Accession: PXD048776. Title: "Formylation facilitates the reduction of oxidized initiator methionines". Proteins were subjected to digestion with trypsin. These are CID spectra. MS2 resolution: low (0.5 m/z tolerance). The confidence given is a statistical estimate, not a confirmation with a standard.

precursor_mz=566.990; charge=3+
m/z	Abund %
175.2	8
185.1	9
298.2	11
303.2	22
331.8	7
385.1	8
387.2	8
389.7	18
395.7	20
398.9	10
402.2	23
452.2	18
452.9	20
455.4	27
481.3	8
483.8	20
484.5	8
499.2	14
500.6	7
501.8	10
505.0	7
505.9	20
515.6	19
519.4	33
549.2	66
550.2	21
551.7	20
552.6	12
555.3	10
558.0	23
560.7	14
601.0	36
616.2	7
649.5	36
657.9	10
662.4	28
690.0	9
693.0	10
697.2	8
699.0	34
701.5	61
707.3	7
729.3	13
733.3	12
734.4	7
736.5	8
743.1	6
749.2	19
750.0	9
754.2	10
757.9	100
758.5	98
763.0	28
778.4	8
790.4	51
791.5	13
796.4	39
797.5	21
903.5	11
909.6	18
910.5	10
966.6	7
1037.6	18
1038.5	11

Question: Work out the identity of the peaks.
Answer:
175.2 → y1
303.2 → y2
402.2 → y3
549.2 → y4
662.4 → y5
331.8 → y5 2+
733.3 → y6
790.4 → y7
395.7 → y7 2+
903.5 → y8
452.2 → y8 2+
501.8 → y9 2+
601.0 → y11 2+
657.9 → y12 2+
701.5 → y13 2+
757.9 → y14 2+
185.1 → b2
298.2 → b3
499.2 → b5
796.4 → b8
398.9 → b8 2+
909.6 → b9
455.4 → b9 2+
966.6 → b10
483.8 → b10 2+
1037.6 → b11
519.4 → b11 2+
649.5 → b13 2+
699.0 → b14 2+
763.0 → b15 2+
481.3 → b5-H2O
778.4 → b8-H2O
389.7 → b8-H2O 2+
690.0 → b14-H2O 2+
550.2 → y4 isotope
734.4 → y6 isotope
791.5 → y7 isotope
797.5 → b8 isotope
910.5 → b9 isotope
1038.5 → b11 isotope

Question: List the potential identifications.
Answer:
1. ALISNPTVIGAIM[Oxidation]VQR | 0.99

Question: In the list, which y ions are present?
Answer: y1, y2, y3, y4, y5, y6, y7, y8, y9, y11, y12, y13 and y14.

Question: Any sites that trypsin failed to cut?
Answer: No site was missed.

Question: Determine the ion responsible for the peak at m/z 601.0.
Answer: m/z 601.0 corresponds to y11 2+, i.e. the last 11 residues (PTVIGAIMVQR), charge 2+.